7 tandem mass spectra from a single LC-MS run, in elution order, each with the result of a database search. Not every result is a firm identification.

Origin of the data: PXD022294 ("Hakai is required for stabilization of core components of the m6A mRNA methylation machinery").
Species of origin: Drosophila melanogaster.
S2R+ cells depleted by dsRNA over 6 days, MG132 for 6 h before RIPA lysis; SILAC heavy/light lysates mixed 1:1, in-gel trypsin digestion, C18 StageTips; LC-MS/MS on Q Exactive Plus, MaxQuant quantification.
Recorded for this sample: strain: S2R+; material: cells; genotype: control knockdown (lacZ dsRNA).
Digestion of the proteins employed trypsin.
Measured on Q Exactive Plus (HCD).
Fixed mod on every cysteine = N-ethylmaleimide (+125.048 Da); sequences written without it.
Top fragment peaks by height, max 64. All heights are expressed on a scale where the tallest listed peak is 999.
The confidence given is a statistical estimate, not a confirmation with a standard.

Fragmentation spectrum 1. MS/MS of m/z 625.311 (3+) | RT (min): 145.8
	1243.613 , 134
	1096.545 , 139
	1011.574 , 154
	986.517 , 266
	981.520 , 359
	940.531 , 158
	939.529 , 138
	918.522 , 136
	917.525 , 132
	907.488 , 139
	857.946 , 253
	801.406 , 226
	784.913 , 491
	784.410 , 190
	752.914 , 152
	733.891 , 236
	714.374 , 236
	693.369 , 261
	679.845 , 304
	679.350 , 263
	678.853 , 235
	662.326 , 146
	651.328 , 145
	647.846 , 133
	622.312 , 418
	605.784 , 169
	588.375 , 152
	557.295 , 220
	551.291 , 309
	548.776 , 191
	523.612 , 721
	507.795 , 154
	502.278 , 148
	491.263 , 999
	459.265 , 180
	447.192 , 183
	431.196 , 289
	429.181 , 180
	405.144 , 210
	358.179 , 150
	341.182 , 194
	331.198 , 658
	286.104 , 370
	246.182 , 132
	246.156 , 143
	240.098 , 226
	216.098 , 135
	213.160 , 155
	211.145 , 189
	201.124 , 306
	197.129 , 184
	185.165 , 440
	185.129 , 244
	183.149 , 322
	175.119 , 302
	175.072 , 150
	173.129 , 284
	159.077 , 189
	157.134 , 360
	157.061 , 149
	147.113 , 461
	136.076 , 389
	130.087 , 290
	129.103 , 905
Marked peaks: y1 +K = 147.113; y2 +V = 246.182; y9 = 939.529; y13^2 = 679.350; y15^2 +PL = 784.410; y1-H2O = 129.103; y1-NH3 = 130.087; b3-H2O = 286.104; a2 = 175.072; y15^2 13C = 784.913; y9 13C = 940.531
Suggested sequence: DSTPLM[+15.9949]EAASAGHLDIVK selected as M+3 - leaning, 80%

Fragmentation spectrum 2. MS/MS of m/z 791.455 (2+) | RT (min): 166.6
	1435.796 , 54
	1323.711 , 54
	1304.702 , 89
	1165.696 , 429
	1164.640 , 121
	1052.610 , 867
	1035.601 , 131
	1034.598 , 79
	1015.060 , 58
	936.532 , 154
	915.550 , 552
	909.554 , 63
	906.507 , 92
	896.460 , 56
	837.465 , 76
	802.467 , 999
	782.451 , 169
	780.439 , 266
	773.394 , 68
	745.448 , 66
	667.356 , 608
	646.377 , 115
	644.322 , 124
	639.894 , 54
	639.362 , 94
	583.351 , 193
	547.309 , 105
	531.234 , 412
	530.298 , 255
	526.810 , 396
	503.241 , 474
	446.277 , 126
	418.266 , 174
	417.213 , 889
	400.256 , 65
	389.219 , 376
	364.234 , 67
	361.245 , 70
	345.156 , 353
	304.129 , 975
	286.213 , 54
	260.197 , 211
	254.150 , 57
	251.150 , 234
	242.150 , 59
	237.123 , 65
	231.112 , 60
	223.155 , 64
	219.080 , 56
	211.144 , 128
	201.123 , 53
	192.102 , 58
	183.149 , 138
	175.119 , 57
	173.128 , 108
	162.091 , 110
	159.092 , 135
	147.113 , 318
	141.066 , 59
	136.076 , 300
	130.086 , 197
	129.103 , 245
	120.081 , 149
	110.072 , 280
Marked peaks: y1 +K = 147.113; y2 +L = 260.197; y3 +T = 361.245; y4 +G = 418.266; y5 +E = 547.309; y6 +V = 646.377; y7 +V = 745.448; y8 +G = 802.467; y9 +I = 915.550; y10 +H = 1052.610; y10^2 = 526.810; y11 +L = 1165.696; y11^2 = 583.351; y12^2 +I = 639.894; b2 +[+26.0157]-GG = 141.066; b3 +Y = 304.129; b4 +I = 417.213; b5 +L = 530.298; b6 +H = 667.356; b7 +I = 780.439; b8 +G = 837.465; b9 +V = 936.532; b10 +V = 1035.601; b11 +E = 1164.640; b14 +GTL = 1435.796; y1-H2O = 129.103; y1-NH3 = 130.086; y4-H2O = 400.256; y10-H2O = 1034.598; b13-H2O = 1304.702; a4 = 389.219; a6 = 639.362; parent-H2O^2 = 782.451; LH-CO internal = 223.155; LH internal = 251.150; ILH internal = 364.234; immonium H = 110.072; immonium Y = 136.076
Suggested sequence: [+26.0157]-GGYILHIGVVEGTLK - fairly confident, 85%
Intensity explained: 77%

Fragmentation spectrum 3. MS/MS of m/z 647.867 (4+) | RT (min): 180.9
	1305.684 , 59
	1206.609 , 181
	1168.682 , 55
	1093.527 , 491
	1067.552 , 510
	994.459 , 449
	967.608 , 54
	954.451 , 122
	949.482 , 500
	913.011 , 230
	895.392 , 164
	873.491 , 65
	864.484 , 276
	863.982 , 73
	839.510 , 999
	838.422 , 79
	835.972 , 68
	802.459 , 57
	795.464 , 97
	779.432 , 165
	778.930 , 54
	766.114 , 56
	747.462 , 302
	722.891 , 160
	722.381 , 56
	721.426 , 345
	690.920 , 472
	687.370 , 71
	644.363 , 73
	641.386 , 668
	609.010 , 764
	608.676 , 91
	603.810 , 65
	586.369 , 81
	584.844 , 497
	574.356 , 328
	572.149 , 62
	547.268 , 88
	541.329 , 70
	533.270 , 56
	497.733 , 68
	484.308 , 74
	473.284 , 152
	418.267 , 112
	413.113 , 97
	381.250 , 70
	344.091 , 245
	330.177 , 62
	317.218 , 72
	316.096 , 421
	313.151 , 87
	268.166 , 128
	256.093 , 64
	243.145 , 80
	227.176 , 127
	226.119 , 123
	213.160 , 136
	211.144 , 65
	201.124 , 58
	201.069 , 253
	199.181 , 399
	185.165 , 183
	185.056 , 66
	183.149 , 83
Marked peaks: y4 = 473.284; y5 +L = 586.369; y8 +PGV = 839.510; y9 +K = 967.608; y9^2 = 484.308; y10^2 +N = 541.329; y11 +S = 1168.682; y11^2 = 584.844; y12^2 +I = 641.386; y13^2 +V = 690.920; y14^2 +L = 747.462; y23^3 = 795.464; b9 = 895.392; b10 +V = 994.459; b10^2 = 497.733; b11 +V = 1093.527; b11^2 = 547.268; b12 +L = 1206.609; b12^2 = 603.810; b13 +V = 1305.684; b2-H2O = 185.056; b3-H2O = 256.093; VL-CO internal = 185.165; IS internal = 201.124; VL internal = 213.160; NK internal = 243.145; SNK internal = 330.177
Suggested sequence: DSAQGIHADVVLVISNKPGVLGLQR selected as M+2 - confident, 99%
Intensity explained: 47%

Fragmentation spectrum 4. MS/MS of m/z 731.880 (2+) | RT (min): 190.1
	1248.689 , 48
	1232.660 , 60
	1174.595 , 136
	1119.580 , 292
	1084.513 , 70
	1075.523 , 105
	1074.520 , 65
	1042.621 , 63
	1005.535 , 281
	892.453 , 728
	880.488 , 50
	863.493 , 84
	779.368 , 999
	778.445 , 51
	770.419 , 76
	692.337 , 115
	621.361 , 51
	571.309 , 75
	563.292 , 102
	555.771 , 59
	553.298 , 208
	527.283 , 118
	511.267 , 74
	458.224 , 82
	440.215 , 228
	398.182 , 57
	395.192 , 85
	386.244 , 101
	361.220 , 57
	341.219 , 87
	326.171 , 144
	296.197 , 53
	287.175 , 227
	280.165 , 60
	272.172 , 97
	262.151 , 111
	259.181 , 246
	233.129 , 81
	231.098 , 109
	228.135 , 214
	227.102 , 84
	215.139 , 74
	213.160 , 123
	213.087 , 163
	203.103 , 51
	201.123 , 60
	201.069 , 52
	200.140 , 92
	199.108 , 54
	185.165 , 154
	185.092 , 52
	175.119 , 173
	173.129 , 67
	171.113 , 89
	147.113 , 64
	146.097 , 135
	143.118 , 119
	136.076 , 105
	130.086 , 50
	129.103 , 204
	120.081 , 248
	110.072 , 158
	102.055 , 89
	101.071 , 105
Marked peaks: y1 +R = 175.119; y2 +S = 262.151; y3 +V = 361.220; y4 +W[+15.9949] = 563.292; y5 +E = 692.337; y6 +S = 779.368; y7 +I = 892.453; y8 +L = 1005.535; y9 +N = 1119.580; y10 +L = 1232.660; b2 +ET = 231.098; b4 +LN = 458.224; b5 +L = 571.309; b2-H2O = 213.087; b3-H2O = 326.171; b4-H2O = 440.215; b5-H2O = 553.298; a1 = 102.055; a2 = 203.103; IS-CO internal = 173.129; LN-CO internal = 200.140; IS internal = 201.123; TL internal = 215.139; LN internal = 228.135; LNL internal = 341.219
Suggested sequence: ETLNLISEW[+15.9949]VSR - fairly confident, 90%
Intensity explained: 55%

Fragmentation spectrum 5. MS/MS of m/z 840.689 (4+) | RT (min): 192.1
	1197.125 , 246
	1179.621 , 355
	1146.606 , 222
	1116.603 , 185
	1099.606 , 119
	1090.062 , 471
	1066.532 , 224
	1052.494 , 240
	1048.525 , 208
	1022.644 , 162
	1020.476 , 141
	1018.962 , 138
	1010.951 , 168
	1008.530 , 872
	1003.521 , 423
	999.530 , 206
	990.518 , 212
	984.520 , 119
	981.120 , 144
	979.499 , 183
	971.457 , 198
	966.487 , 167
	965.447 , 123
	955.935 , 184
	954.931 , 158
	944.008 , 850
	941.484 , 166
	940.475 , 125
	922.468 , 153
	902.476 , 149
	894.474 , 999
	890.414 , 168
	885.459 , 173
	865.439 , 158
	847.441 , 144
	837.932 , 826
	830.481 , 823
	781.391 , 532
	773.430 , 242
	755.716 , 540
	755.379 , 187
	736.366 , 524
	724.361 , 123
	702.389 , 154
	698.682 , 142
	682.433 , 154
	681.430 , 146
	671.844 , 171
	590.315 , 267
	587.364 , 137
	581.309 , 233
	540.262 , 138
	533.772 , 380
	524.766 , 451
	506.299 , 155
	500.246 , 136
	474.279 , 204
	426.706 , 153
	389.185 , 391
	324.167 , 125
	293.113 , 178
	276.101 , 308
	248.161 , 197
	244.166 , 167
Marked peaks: y2 +TK = 248.161; y4 +HD = 500.246; y7 +PLH = 847.441; y13^2 = 781.391; y14^2 +L = 837.932; y15^2 +I = 894.474; y16^2 +V = 944.008; y17^2 +E = 1008.530; y18^2 +Y = 1090.062; y19^2 +L = 1146.606; y20^2 +T = 1197.125; y25^3 = 990.518; b2 +M[+15.9949]Q = 276.101; b3 +L = 389.185; b7^2 = 426.706; b9 +LT = 1066.532; b9^2 = 533.772; b10 +L = 1179.621; b10^2 = 590.315; b11^2 +Y = 671.844; b12^2 +E = 736.366; y17-H2O^2 = 999.530; b9-H2O = 1048.525; b9-H2O^2 = 524.766; b10-H2O^2 = 581.309; YE internal = 293.113
Suggested sequence: M[+15.9949]QLPTHQLTLYEVILNDSLERPLHHDTK selected as M+2 - confident, 99%
Intensity explained: 57%

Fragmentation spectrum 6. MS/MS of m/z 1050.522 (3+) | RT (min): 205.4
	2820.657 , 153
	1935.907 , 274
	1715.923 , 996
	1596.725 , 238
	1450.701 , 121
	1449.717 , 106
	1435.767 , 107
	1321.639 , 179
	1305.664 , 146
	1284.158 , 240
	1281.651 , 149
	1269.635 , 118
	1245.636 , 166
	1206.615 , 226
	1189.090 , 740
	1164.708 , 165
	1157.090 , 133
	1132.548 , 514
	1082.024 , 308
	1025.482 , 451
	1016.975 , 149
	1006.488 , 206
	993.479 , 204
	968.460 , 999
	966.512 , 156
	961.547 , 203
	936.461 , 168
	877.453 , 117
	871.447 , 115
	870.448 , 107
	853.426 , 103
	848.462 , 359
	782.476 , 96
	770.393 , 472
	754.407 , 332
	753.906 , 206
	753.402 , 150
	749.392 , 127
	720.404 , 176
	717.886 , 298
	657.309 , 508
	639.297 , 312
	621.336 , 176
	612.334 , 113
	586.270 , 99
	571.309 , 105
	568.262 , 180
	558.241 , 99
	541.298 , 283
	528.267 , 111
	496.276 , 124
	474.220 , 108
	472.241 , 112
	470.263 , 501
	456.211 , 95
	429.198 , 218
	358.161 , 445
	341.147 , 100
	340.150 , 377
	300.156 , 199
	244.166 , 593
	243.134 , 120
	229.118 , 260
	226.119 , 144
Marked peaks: y2 +PK = 244.166; y4 +PE = 470.263; y5 +A = 541.298; y6 +A = 612.334; y7 +H = 749.392; y8 +Q = 877.453; y9 +E = 1006.488; y11 +TV = 1206.615; y12 +D = 1321.639; y14 +M[+15.9949]Q = 1596.725; y17 +PEL = 1935.907; y17^2 = 968.460; y18^2 +N = 1025.482; y19^2 +L = 1082.024; y20^2 +T = 1132.548; y21^2 +L = 1189.090; y22^2 +I = 1245.636; b2 +EV = 229.118; b3 +E = 358.161; b5 +LD = 586.270; b6 +A = 657.309; b7 +I = 770.393; y17-CH4SO^2 = 936.461; y18-CH4SO^2 = 993.479; y18-NH3^2 = 1016.975; y21-CH4SO^2 = 1157.090; b3-H2O = 340.150; b5-H2O = 568.262; b6-H2O = 639.297; b9-H2O = 966.512; EL internal = 243.134; LDA internal = 300.156; NPE internal = 341.147; ELDA internal = 429.198
Suggested sequence: EVELDAILTLNPELM[+15.9949]QDTVEQHAAPEPK selected as M+3 - confident, 99%
Intensity explained: 65%

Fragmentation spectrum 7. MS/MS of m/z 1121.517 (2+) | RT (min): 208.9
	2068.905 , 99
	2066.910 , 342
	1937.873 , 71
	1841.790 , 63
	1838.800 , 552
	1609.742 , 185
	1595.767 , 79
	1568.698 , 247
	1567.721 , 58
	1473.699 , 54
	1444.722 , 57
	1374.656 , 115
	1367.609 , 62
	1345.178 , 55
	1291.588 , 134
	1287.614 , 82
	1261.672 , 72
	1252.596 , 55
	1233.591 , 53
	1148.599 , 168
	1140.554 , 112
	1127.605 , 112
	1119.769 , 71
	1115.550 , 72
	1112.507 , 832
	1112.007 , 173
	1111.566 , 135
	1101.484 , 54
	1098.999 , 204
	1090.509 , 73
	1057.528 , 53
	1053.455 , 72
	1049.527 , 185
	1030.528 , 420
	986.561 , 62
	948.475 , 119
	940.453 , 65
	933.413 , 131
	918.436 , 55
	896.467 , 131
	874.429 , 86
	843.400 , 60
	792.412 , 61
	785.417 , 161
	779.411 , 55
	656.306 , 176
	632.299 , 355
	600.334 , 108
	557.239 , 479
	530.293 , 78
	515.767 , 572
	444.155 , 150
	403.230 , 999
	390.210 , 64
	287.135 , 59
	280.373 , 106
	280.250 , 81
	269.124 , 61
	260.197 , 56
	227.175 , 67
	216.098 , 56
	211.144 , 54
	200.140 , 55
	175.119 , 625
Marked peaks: y1 +R = 175.119; y3 +VE = 403.230; y5 +ND = 632.299; y7 +LE = 874.429; y8 +R = 1030.528; y8^2 = 515.767; b3 +CTN = 444.155; b4 +L = 557.239; b5 +V = 656.306; b7 +NY = 933.413; b10 +YDR = 1367.609; b12 +LE = 1609.742; b14 +ND = 1838.800; b15 +V = 1937.873; b16 +E = 2066.910; y2-NH3 = 287.135; y10-NH3 = 1291.588; y12-H2O = 1567.721; y12-NH3 = 1568.698; parent-H2O^2 = 1112.007; parent-NH3^2 = 1112.507; TN internal = 216.098
Suggested sequence: CTNLVNYYDRLENDVER selected as M+1 - confident, 99%
Intensity explained: 65%